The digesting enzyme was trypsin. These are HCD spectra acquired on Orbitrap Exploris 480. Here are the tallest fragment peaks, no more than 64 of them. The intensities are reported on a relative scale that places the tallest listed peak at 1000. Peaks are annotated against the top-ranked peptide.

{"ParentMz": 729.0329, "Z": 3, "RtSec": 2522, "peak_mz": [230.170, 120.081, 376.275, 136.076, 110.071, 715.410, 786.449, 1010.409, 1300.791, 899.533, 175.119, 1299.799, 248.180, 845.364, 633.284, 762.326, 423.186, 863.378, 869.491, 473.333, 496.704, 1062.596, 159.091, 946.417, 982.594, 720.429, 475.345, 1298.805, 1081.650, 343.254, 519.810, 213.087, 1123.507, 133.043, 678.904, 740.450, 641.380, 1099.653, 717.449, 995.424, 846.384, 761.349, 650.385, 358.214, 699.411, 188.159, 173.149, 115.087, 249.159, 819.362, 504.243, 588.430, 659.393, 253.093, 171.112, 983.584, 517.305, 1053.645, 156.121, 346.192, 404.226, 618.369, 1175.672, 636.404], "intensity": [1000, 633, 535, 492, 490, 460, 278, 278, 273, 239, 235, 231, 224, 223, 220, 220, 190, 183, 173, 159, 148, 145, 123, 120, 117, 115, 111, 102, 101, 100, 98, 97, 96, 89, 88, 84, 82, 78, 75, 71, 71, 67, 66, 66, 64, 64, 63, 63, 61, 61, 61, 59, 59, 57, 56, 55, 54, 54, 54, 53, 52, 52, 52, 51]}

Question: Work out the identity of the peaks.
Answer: y1 +R (175.119); y4 +AAS (404.226); y5 +L (517.305); y6 +T (618.369); y7 +P (715.410); y7(2+) (358.214); y8 +A (786.449); y9 +L (899.533); y10 +Y (1062.596); y11 +I (1175.672); b3 +[TMT6plex]-GC[Carbamidomethyl]G (504.243); b4 +E (633.284); b5 +Q[Deamidated] (762.326); b6 +T (863.378); b7 +M[Oxidation] (1010.409); b8 +I (1123.507); b6-H2O (845.364); b7-CH4SO (946.417); immonium C(cam) (133.043); immonium Y (136.076); cleaved tag (230.170)

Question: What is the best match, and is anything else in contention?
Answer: [TMT6plex]-GC[Carbamidomethyl]GEQ[Deamidated]TM[Oxidation]IYLAPTLAASR
How sure: 98%

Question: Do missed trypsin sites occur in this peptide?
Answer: Missed cleavages: none.